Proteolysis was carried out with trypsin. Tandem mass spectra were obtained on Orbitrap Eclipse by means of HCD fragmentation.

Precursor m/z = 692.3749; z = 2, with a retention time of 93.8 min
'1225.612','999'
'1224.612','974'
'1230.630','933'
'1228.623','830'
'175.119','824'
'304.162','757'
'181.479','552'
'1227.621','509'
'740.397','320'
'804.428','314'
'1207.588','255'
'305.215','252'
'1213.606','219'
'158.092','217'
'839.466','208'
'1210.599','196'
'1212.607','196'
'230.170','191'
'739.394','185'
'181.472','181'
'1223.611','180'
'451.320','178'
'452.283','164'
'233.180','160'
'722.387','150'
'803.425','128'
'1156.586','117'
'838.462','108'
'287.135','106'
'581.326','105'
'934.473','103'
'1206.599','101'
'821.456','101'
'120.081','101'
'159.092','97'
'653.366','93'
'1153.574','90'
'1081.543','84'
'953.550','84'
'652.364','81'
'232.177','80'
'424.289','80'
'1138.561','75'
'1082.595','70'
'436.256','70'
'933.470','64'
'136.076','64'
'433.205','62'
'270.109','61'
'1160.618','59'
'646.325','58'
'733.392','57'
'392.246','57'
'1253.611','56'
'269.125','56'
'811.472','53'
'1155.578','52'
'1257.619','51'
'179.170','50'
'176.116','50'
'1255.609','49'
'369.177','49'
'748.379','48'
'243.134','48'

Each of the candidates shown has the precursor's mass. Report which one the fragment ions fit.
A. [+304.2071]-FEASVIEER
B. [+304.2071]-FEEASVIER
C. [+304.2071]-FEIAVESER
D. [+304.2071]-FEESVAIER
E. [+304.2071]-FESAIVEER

[+304.2071]-FEASVIEER, candidate A.

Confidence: 0.99
Marked peaks: F immonium 120.081; y1-NH3 158.092; y1 175.119; y2-NH3 287.135; y2 304.162; cleaved tag 305.215; a1 424.289; y3 433.205; b1 452.283; b2 581.326; b3 652.364; b4 739.394; y7 803.425; b5 838.462